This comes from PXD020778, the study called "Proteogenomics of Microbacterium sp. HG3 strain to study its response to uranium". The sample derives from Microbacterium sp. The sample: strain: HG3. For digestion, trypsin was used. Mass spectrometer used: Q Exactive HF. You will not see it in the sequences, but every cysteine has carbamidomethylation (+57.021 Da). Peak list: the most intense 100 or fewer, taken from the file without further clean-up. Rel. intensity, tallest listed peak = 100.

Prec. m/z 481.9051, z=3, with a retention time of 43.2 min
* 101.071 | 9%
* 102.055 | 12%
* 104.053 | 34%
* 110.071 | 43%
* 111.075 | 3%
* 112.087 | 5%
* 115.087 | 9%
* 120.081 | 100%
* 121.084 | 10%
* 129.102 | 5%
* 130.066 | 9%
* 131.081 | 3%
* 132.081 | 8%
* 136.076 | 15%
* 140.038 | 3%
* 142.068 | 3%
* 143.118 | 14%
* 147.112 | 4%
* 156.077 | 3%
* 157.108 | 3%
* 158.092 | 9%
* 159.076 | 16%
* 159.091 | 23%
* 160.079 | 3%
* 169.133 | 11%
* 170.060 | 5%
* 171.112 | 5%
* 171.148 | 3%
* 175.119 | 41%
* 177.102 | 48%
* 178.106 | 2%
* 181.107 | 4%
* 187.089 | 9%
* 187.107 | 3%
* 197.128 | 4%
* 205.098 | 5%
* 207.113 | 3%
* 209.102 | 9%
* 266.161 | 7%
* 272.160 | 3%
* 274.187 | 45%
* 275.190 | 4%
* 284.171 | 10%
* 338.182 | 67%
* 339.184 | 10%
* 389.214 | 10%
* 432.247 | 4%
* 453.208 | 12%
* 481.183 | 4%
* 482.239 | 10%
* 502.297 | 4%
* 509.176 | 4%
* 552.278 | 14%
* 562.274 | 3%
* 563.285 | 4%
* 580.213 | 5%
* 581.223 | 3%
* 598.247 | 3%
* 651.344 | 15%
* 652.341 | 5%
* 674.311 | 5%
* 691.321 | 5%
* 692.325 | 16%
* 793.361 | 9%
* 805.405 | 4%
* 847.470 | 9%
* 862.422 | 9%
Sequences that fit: {"WSDHAPVVVDYR": "secure"}
Elemental formula: C66H94N18O19
Share of listed intensity explained: 35%
Bonds covered: 6 of 11
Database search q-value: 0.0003
Precursor neutral mass: 1442.693 Da
Explained peaks: 110.071 imm(H); 111.075 imm(H) iso1; 112.087 imm(R-NH3); 136.076 imm(Y); 157.108 y1-H2O; 158.092 y1-NH3; 159.091 imm(W); 175.119 y1; 338.182 y2; 339.184 y2 iso1; 453.208 y3; 552.278 y4; 651.344 y5; 793.361 b7; 847.470 y7